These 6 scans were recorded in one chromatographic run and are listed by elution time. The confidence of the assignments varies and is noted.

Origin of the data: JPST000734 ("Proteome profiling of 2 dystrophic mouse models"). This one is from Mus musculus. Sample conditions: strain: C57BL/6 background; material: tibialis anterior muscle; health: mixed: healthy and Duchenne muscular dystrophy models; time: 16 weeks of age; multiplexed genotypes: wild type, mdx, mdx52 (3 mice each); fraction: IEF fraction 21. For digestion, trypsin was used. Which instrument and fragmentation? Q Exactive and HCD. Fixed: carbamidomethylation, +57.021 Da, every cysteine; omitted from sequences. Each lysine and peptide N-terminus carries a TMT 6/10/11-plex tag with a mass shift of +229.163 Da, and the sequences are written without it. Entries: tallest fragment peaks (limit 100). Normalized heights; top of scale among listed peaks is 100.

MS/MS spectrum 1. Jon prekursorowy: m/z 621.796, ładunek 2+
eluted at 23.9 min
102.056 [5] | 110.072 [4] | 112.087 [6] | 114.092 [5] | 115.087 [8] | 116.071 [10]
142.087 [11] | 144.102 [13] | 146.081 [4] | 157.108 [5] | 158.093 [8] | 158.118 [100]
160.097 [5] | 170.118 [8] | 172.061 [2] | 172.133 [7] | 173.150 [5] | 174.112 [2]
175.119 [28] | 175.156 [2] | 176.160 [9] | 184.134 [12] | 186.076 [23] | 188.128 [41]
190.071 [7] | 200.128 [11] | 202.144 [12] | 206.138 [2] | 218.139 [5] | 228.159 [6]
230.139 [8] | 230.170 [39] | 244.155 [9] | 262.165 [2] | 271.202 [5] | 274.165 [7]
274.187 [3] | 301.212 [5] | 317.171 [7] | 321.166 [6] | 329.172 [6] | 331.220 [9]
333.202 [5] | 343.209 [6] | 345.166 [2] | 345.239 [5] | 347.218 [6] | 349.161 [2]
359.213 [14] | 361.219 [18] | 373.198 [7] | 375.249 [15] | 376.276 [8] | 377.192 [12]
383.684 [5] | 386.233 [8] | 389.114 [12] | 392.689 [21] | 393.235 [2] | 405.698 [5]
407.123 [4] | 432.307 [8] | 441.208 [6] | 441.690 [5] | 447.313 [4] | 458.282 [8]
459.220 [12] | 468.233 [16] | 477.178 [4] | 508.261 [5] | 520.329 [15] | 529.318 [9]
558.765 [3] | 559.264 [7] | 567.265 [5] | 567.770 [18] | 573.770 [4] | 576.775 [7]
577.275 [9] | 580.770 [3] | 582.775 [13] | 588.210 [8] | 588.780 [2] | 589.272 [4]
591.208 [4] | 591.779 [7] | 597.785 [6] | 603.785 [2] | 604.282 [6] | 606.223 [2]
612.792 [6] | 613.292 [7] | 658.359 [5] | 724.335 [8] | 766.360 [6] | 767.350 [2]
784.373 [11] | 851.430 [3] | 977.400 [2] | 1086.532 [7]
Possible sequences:
#1 EVAEADSVR, carrying a calcium ion in place of two protons (+37.947 Da) at an undetermined site	possible
Fragment assignments: 102.056: imm. E, 112.087: imm. R-17, 157.108: y1-18, 158.093: y1-17, 175.119: y1, 230.170: cleaved tag, 274.187: y2, 331.220: a1, 343.209: y3-18, 359.213: b1, 361.219: y3, 458.282: b2, 459.220: y4-17, 529.318: b3, 612.792: precursor-18^2, 613.292: precursor-18^2 M+1, 767.350: b5

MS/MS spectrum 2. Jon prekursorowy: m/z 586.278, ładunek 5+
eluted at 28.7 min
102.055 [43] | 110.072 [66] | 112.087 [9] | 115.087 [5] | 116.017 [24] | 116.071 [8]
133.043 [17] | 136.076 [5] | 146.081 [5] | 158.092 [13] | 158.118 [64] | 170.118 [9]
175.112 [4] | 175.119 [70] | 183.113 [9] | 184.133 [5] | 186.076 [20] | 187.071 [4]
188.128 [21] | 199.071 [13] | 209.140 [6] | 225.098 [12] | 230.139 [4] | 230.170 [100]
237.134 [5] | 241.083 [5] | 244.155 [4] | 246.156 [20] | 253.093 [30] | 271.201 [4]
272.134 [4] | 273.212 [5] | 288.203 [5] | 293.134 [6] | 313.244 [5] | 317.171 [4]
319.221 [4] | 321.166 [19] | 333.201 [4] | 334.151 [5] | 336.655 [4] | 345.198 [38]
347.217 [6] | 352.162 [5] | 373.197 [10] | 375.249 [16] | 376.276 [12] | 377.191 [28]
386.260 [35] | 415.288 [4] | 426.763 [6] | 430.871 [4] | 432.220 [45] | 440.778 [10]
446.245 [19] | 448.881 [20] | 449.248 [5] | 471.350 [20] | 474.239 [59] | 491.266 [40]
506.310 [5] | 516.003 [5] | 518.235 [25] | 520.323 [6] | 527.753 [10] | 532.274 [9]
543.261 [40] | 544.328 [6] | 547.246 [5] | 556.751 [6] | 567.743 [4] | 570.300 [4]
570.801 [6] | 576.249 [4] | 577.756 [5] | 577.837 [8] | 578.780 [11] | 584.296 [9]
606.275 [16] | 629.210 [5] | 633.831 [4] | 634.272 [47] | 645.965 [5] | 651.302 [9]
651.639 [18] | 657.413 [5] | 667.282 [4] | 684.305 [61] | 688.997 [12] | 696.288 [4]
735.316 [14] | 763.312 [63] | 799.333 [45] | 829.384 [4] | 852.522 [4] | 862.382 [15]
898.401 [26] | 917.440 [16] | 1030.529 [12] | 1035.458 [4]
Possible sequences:
#1 DECEVLKGEEEDHVDHDQER at M+1	confident
Modified residues: only the fixed ones
Bond coverage: 13 of 19
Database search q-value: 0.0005
Fragment assignments: 102.055: imm. E, 110.072: imm. H, 112.087: imm. R-17, 133.043: imm. C(cam), 158.092: y1-17, 175.119: y1, 187.071: int(GE), 209.140: int(HV-28), 225.098: int(DH-28), 230.170: cleaved tag, 237.134: int(HV), 253.093: int(DH), 345.198: b1, 352.162: int(DHV), 415.288: int(KG), 432.220: y3, 446.245: a2, 471.350: int(LK), 474.239: b2, 518.235: y8^2, 544.328: int(KGE), 547.246: y4, 606.275: a3, 634.272: b3, 651.302: y14^3, 651.639: y14^3 M+1, 657.413: int(LKGE), 667.282: y5-17, 684.305: y5, 688.997: y15^3, 735.316: a4, 763.312: b4, 799.333: y6, 862.382: b5, 898.401: y7, 1035.458: y8

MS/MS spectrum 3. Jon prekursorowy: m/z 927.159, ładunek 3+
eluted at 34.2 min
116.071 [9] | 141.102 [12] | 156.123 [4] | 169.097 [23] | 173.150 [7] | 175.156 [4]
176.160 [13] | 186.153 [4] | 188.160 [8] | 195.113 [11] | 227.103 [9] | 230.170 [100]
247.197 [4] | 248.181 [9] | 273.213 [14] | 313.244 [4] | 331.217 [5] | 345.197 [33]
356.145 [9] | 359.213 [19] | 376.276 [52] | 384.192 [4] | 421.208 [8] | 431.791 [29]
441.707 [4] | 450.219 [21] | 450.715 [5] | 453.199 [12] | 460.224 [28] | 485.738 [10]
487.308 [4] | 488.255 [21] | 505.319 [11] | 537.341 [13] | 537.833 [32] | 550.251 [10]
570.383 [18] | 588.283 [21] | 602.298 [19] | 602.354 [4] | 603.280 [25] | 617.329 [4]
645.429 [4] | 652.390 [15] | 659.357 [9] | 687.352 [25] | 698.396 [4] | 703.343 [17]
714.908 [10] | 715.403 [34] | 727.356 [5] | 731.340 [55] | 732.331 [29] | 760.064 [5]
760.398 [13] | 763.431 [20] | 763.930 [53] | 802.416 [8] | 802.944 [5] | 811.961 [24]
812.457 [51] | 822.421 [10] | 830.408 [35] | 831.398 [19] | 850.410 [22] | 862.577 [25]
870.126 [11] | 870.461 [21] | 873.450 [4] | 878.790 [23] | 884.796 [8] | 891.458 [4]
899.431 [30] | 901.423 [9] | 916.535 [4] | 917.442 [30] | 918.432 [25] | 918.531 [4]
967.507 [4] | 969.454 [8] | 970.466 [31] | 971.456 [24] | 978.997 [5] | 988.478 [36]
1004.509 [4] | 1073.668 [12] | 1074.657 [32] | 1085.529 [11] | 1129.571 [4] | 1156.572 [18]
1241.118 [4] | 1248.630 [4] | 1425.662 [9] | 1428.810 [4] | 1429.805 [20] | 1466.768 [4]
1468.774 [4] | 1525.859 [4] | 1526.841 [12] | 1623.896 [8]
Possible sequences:
#1 EENEVSAPAPPPEEPN(+0.98)KEK	confident
Modified residues: deamidation on N16
Bond coverage: 16 of 18
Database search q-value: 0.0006
Fragment assignments: 141.102: int(AP-28), 169.097: int(AP), 195.113: int(PP), 227.103: int(PE), 230.170: cleaved tag, 331.217: a1, 356.145: int(PEE), 359.213: b1, 376.276: y1, 421.208: int(PPPE), 431.791: y3^2, 453.199: int(PPEE), 487.308: y2-18, 488.255: b2, 505.319: y2, 537.833: y5^2, 550.251: int(PPPEE), 602.298: b3, 602.354: y6^2, 703.343: a4, 715.403: y8^2, 731.340: b4, 763.930: y9^2, 802.416: a5, 812.457: y10^2, 830.408: b5, 862.577: y3, 899.431: b6-18, 917.442: b6, 970.466: b7-18, 971.456: b7-17, 988.478: b7, 1074.657: y5, 1085.529: b8, 1129.571: b17-17^2, 1156.572: b9, 1429.805: y8, 1526.841: y9, 1623.896: y10

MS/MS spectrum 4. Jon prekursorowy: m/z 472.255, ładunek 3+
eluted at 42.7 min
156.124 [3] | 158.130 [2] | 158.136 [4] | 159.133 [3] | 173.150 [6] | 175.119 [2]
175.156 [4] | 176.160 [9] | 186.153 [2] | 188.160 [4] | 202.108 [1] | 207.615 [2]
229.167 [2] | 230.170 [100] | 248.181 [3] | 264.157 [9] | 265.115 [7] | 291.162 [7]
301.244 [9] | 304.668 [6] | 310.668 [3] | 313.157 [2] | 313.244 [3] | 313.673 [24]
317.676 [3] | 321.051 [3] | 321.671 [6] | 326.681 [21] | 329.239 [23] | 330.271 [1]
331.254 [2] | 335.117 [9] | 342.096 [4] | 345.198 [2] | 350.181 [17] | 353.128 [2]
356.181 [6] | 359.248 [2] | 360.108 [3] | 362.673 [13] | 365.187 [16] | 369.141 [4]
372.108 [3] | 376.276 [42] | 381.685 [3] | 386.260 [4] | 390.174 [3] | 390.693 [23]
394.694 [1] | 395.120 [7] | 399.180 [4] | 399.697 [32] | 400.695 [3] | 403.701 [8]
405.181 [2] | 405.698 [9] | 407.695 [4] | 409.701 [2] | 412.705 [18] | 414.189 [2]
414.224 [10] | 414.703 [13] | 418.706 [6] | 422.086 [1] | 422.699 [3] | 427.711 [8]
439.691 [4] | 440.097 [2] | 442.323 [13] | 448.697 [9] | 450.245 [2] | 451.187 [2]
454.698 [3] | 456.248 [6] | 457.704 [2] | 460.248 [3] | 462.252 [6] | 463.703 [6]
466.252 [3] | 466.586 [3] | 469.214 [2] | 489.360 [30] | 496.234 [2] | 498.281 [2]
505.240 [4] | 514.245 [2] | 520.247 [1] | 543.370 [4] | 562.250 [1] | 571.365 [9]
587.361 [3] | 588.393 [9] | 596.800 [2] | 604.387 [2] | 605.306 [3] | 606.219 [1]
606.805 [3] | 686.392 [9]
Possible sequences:
#1 VLEDSDLK with a calcium ion in place of two protons (+37.947 Da) (unlocalised)	probable
Fragment assignments: 230.170: cleaved tag, 301.244: a1, 313.157: y3-17^2, 321.671: y3^2, 329.239: b1, 356.181: y4-18^2, 359.248: y1-17, 365.187: y4^2, 376.276: y1, 414.189: y5-17^2, 422.699: y5^2, 442.323: b2, 466.252: precursor-18^3, 466.586: precursor-18^3 M+1, 489.360: y2, 543.370: a3, 571.365: b3, 686.392: b4

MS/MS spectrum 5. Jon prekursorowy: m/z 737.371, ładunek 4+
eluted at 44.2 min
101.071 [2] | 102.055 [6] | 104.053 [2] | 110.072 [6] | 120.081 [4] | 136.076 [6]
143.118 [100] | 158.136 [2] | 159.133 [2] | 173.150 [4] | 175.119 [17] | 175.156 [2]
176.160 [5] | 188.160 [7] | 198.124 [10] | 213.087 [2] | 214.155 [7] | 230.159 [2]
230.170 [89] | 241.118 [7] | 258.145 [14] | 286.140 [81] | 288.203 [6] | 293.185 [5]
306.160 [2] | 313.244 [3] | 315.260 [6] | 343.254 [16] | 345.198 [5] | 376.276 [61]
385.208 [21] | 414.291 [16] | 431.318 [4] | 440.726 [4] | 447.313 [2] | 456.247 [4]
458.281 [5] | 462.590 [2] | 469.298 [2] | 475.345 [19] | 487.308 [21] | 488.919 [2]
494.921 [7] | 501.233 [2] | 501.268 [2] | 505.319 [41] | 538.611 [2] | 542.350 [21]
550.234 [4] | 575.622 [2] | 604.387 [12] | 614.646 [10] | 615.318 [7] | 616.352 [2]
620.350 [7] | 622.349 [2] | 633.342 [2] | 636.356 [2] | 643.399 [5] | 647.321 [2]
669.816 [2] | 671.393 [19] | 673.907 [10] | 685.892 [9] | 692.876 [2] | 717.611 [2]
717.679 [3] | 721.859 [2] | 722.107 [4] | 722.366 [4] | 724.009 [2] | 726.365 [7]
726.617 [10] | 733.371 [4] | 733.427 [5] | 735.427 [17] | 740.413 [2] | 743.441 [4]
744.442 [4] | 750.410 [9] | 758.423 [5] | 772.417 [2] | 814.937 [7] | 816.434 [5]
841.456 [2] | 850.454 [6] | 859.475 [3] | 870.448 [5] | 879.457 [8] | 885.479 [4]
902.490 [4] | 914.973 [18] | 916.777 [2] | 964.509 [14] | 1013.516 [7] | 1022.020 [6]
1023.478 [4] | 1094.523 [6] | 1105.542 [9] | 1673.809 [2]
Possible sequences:
#1 LAQESTMDVENDKQQLDEK and a potassium ion in place of a proton (+37.956 Da), position not fixed by the fragments	probable
Fragment assignments: 101.071: imm. Q, 102.055: imm. E, 104.053: imm. M, 230.170: cleaved tag, 315.260: a1, 343.254: b1, 376.276: y1, 414.291: b2, 487.308: y2-18, 505.319: y2, 538.611: y9^3, 542.350: b3, 614.646: y11^3, 620.350: y3, 643.399: a4, 671.393: b4, 673.907: y7^2, 733.427: y4, 740.413: b5-18, 758.423: b5, 841.456: b6-18, 859.475: b6, 1105.542: b8

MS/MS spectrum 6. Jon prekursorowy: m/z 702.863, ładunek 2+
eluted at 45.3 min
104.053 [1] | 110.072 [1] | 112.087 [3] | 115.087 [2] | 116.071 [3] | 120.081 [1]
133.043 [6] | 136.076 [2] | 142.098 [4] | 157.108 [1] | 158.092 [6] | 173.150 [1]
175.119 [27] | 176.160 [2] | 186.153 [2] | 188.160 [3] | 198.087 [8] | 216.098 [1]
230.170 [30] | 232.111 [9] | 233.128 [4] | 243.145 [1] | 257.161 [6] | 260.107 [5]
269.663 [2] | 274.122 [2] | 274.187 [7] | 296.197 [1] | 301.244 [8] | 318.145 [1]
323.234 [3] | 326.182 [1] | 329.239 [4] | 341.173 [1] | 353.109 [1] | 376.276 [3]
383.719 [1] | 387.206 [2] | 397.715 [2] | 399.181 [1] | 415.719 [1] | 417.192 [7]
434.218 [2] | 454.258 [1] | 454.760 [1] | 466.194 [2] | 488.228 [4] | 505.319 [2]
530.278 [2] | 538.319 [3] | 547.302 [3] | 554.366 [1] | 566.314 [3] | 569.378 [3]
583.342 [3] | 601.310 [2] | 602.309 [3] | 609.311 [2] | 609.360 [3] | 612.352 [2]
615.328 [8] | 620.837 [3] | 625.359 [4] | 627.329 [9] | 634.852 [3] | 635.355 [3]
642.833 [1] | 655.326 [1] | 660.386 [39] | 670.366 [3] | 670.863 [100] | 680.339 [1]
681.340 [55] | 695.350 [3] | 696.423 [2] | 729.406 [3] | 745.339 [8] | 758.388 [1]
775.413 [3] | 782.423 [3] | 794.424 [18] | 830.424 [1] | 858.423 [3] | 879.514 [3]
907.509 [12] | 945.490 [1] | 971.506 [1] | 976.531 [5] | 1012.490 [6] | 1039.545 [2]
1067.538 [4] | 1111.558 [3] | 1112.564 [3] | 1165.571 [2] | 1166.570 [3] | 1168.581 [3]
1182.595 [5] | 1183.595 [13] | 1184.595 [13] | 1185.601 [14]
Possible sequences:
#1 VD(-18.01)GM(+15.99)DILCVR	probable
Modified residues: dehydration on D2 and oxidation on M4
Bond coverage: 7 of 9
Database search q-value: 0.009
Fragment assignments: 104.053: imm. M, 112.087: imm. R-17, 133.043: imm. C(cam), 157.108: y1-18, 158.092: y1-17, 175.119: y1, 230.170: cleaved tag, 257.161: y2-17, 274.187: y2, 301.244: a1, 329.239: b1, 387.206: int(ILC), 417.192: y3-17, 434.218: y3, 530.278: y4-17, 547.302: y4, 566.314: b4-64, 660.386: y5, 670.863: precursor-64^2, 681.340: b5-64, 745.339: b5, 758.388: y6-17, 775.413: y6, 794.424: b6-64, 830.424: a6, 858.423: b6, 907.509: b7-64, 971.506: b7, 1012.490: y9-64, 1067.538: b8-64